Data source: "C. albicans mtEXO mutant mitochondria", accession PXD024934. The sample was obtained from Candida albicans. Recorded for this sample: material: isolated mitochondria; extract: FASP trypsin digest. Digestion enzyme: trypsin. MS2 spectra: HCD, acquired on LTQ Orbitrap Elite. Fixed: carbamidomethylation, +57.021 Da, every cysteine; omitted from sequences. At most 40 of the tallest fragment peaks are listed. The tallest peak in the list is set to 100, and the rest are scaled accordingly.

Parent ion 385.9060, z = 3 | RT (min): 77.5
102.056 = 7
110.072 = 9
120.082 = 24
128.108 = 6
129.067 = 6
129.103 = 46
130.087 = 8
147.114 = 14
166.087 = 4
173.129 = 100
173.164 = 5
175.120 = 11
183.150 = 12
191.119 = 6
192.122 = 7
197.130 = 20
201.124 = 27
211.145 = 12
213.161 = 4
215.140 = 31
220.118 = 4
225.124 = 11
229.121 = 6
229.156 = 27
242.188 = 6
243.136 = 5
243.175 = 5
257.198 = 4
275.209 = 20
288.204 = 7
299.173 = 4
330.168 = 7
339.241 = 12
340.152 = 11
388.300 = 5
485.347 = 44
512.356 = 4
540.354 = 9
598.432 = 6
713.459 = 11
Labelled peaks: y1 +K (147.114) | y2 +K (275.209) | y4 +PL (485.347) | y4^2 (243.175) | y5 +I (598.432) | y6 +D (713.459) | b2 +SL (201.124) | b3 +E (330.168) | y1-H2O (129.103) | y1-NH3 (130.087) | y2-H2O (257.198) | a2 (173.129) | IP-CO internal (183.150) | IP internal (211.145) | LE-CO internal (215.140) | LE-H2O internal (225.124) | ID internal (229.121) | LK internal (242.188) | LE internal (243.136) | PLK internal (339.241) | imm E (102.056)
Likeliest peptide: SLEIDIPLKK - almost certain
Modifications: none
Formula: C53H94N12O16
Precursor error: +4.4 ppm
Cleavages seen: 7 of 9
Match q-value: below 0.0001
From protein: Uncharacterized protein (CAALFM_C205220CA, A0A1D8PHC5)
Location: 142-151
Taxon: Candida albicans
Measured neutral mass: 1154.696 Da
Residues whose order the peaks leave open: S1-L2, P7-L8